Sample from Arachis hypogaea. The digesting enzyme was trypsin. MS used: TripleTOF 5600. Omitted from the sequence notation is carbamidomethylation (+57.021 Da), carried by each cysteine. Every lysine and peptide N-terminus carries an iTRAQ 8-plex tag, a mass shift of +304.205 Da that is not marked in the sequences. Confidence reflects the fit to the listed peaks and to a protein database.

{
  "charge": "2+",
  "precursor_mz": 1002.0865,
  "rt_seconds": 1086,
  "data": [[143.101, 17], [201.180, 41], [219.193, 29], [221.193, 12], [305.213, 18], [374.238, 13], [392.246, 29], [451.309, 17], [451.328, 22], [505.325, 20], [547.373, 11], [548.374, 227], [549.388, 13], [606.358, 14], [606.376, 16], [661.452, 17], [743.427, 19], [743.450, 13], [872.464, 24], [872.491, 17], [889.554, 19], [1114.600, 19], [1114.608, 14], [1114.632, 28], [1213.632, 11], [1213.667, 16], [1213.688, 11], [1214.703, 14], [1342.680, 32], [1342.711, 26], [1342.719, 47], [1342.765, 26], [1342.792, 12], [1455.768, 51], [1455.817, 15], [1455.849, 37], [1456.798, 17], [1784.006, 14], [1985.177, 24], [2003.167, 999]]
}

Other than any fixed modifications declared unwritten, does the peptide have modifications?
No, there is none to report.

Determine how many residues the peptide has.
12 residues long.

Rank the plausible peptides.
SLTHEEIVEIPK
Reliability: secure
Other contenders: none found

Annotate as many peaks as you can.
{"tag ion": 305.213, "b1+": 392.246, "b2+": 505.325, "y2+": 548.374, "b3+": 606.376, "y3+": 661.452, "b4+": 743.427, "b5+": 872.491, "y5+": 889.554, "b7+": 1114.608, "b8+": 1213.667, "b9+": 1342.719, "b10+": 1455.817, "p+": 2003.167}

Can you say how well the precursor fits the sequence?
m/z (calc) = 1002.0853; error = +1.2 ppm.

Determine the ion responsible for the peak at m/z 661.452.
m/z 661.452 is y3+: the last 3 residues (IPK), charge 1+.

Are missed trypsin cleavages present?
No, none.

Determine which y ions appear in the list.
y2, y3 and y5.